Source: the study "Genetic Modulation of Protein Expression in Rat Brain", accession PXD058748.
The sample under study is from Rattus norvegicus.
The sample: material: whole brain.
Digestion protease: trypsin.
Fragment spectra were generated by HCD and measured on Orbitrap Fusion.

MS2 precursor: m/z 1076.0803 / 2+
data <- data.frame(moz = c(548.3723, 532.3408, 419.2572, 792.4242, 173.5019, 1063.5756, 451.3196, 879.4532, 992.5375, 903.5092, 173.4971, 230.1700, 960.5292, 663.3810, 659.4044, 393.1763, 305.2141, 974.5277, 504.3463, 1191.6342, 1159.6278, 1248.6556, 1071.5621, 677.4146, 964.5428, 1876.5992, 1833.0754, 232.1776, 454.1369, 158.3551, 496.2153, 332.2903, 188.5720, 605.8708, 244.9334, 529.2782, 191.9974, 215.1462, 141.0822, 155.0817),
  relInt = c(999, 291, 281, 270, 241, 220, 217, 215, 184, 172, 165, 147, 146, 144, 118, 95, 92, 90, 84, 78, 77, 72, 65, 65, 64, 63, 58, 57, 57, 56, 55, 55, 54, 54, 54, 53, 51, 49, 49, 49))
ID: (+304.21)-NLMESLAQGPEEPK(+304.21) (confidence 99%)
Calculated mass: 2150.1539 Da
Share of listed intensity explained: 74%
Backbone bonds with an ion: 12 of 13
Fragment annotation: 155.08 internal GP, 305.21 tag ion, 419.26 b1, 451.32 y1, 504.35 a2, 532.34 b2, 548.37 y2, 659.40 y3-H2O, 663.38 b3, 677.41 y3, 792.42 b4, 879.45 b5, 903.51 y5, 960.53 y6, 964.54 a6, 974.53 b6-H2O, 992.54 b6, 1063.58 b7, 1071.56 y7-NH3, 1159.63 y8, 1191.63 b8, 1248.66 b9